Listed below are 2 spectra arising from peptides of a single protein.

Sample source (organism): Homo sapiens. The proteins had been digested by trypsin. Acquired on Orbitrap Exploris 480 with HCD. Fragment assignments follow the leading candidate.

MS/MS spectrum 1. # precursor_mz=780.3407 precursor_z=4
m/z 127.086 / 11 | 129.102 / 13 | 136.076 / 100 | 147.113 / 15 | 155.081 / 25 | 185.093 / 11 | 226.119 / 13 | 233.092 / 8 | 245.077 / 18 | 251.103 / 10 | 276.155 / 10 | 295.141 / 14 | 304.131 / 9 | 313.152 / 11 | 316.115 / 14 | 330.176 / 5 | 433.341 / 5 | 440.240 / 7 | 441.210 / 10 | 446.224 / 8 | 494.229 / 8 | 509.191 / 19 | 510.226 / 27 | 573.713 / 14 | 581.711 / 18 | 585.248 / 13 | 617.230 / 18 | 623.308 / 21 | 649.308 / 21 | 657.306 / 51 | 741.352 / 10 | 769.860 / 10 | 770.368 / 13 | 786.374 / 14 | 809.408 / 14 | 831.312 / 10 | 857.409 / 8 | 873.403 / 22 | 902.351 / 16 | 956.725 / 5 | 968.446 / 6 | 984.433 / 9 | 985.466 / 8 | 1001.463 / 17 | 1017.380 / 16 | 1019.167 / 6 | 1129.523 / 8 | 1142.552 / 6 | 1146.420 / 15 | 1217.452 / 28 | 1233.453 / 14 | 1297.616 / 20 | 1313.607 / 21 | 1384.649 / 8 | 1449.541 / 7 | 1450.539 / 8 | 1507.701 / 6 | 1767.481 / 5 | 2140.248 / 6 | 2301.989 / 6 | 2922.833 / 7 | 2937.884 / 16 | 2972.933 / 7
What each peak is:
int(GP-CO) 127.09
y1-H2O 129.10
Imm-Y 136.08
y1 147.11
int(GP) 155.08
int(PS) 185.09
int(GPA) 226.12
int(YS-H2O) 233.09
int(DE) 245.08
int(YS) 251.10
y2 276.16
int(PSQ-H2O) 295.14
int(PSQ) 313.15
int(ADE) 316.12
int(PSQQ) 441.21
y4-CH4SO 446.22
b9^2+ 509.19
y4 510.23
b10^2+ 573.71
b5 585.25
y5 623.31
y11^2+ 657.31
y13^2+ 741.35
y14^2+ 769.86
y14^2+ 13C 770.37
y6 786.37
y7-CH4SO 809.41
b7 831.31
y7 873.40
b8 902.35
y8-NH3 984.43
y8 1001.46
b9 1017.38
y9 1129.52
b10 1146.42
b11 1217.45
y11 1313.61
y12 1384.65
b13-H2O 1449.54
b13-NH3 1450.54
Rank 1: NSM[+15.9949]HVDMADEAYSIGPAPSQQSYLSM[+15.9949]EK
Match probability: 0.95
Other contenders: NSMHVDM[+15.9949]ADEAYSIGPAPSQQSYLSM[+15.9949]EK 0.05
The doubt is over which residue is modified.

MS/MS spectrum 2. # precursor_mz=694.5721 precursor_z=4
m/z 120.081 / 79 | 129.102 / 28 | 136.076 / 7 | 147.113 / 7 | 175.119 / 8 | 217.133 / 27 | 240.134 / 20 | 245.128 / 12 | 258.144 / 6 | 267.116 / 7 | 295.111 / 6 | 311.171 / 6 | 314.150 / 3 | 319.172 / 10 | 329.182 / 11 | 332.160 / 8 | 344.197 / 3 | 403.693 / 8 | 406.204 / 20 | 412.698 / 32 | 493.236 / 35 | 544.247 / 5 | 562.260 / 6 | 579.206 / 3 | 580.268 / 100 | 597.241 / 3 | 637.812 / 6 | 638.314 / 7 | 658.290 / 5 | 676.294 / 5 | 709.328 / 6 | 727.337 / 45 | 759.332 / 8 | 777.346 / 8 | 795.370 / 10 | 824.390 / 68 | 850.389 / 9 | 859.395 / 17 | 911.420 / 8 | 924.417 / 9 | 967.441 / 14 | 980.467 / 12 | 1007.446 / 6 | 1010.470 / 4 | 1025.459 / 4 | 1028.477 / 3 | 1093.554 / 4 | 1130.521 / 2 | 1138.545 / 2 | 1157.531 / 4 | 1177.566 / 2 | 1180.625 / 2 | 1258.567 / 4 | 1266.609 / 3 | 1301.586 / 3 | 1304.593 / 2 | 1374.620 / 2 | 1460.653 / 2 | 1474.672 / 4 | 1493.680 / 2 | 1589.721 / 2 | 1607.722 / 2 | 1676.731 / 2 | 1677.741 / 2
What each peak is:
Imm-F 120.08
y1 175.12
int(PF-CO) 217.13
b2-H2O 240.13
int(PF) 245.13
b2 258.14
b3-H2O 311.17
int(FSP-H2O) 314.15
y3 319.17
b3 329.18
int(FSP) 332.16
y8-H2O^2+ 403.69
y4 406.20
y8^2+ 412.70
y5 493.24
b5-NH3 544.25
y6-H2O 562.26
y6 580.27
b6-H2O 658.29
b6 676.29
y7-H2O 709.33
y7 727.34
b7-H2O 759.33
b7 777.35
b14^2+ 795.37
y8 824.39
b15-H2O^2+ 850.39
b15^2+ 859.40
y9 911.42
b8 924.42
b17-H2O^2+ 967.44
b9-H2O 1007.45
b9 1025.46
b10 1138.55
b11 1266.61
y12 1301.59
b14 1589.72
Rank 1: EKAMTDTFTLQAHDQFSPFSSSSGR
Match probability: 0.99

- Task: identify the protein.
  Methylcrotonoyl-CoA carboxylase subunit alpha, mitochondrial (MCCC1, Q96RQ3).

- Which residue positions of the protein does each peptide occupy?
  NSMHVDMADEAYSIGPAPSQQSYLSMEK (85-112), EKAMTDTFTLQAHDQFSPFSSSSGR (519-543).

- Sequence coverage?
  The peptides include 53 of the 725 residues of the protein (7%).